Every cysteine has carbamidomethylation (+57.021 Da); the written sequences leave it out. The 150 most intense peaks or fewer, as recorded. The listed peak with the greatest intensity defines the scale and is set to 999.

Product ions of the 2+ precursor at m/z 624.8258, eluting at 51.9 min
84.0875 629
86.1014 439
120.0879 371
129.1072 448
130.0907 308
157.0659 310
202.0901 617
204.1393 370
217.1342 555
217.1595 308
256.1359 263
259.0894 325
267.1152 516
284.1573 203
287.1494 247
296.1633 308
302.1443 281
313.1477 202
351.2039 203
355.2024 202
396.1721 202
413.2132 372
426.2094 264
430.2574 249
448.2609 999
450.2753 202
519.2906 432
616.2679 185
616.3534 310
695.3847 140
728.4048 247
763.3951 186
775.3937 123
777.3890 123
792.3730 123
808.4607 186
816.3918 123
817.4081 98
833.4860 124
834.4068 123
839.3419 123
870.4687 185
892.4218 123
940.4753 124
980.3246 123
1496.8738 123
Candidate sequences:
* SNVGQFPAPFGK (very high, 99%)
Molecular formula: C58H85N15O16
Theoretical neutral mass: 1247.6299 Da
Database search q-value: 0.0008
Labelled peaks:
448.2609: y4
202.0901: b2
129.1072: y1-H2O
519.2906: y5
204.1393: y2
616.3534: y6
130.0907: y1-NH3
351.2039: y3
763.3951: y7
616.2679: b6-NH3

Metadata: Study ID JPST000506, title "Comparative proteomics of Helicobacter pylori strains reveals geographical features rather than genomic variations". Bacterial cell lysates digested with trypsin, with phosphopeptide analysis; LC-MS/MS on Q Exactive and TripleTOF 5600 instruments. Experimental condition: organism: Helicobacter pylori. Proteins were proteolysed with trypsin.